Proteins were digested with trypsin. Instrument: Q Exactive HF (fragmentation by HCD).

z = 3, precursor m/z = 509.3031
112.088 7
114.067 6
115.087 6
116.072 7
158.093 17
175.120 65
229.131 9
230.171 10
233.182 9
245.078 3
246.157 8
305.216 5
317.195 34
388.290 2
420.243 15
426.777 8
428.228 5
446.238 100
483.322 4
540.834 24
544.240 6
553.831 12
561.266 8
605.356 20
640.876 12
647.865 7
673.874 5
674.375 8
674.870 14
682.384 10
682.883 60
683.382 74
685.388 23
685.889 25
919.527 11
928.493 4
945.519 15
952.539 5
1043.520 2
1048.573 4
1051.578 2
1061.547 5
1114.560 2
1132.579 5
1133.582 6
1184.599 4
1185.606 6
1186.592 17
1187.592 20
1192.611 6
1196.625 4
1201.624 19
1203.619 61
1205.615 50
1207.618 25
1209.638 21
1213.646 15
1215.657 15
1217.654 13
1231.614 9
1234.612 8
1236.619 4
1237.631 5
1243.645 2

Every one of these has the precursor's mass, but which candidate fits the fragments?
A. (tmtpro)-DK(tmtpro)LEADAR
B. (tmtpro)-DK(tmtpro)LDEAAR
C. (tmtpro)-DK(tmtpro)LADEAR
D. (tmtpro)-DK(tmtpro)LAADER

Final answer: B, (tmtpro)-DK(tmtpro)LDEAAR.

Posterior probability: 0.99
Ion assignments: 446.238 (y4) | 175.120 (y1) | 317.195 (y3) | 540.834 (b4^2+) | 605.356 (b5^2+) | 158.093 (y1-NH3) | 420.243 (b1) | 640.876 (b6^2+) | 553.831 (y7^2+) | 229.131 (y2-NH3) | 561.266 (y5) | 246.157 (y2) | 426.777 (b2^2+) | 112.088 (imm(R-NH3)) | 544.240 (y5-NH3) | 428.228 (y4-H2O) | 305.216 (intact tag) | 483.322 (b3^2+)